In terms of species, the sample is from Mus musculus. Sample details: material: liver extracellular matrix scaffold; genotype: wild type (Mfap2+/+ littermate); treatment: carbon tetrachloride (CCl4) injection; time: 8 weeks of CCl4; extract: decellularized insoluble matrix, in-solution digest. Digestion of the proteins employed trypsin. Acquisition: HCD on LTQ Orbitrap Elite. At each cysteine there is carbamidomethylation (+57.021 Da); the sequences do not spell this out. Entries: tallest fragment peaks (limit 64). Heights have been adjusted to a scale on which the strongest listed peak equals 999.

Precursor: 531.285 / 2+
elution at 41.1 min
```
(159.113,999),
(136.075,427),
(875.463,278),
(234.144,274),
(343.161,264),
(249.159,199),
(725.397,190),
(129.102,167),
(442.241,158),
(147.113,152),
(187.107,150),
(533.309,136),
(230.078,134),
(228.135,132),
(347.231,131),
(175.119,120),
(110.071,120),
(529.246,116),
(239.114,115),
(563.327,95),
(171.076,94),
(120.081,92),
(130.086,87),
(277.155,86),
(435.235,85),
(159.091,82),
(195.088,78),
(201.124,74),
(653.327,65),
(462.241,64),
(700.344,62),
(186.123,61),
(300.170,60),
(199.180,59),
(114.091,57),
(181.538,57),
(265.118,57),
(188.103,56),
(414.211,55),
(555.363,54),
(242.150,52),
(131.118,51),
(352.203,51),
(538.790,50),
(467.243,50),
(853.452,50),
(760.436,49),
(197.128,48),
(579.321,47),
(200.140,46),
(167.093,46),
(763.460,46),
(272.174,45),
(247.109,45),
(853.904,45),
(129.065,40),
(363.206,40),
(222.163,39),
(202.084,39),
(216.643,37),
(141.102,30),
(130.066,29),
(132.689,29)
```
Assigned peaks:
* 159.113 = a2
* 875.463 = y7
* 234.144 = y2
* 343.161 = internal DNI
* 129.102 = y1-H2O
* 147.113 = y1
* 187.107 = b2
* 533.309 = y4
* 347.231 = y3
* 130.086 = y1-NH3
* 159.091 = immonium W
* 414.211 = internal NIW
* 760.436 = y6
Peptide call: SVDNIWISK, very high, 99%
Mods: none | Molecular formula: C48H76N12O15 | Calculated mass: 1060.5553 Da | Cleavages seen: 6 of 8 | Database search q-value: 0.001 | Protein's organism: Mus musculus | Neutral mass: 1060.555 Da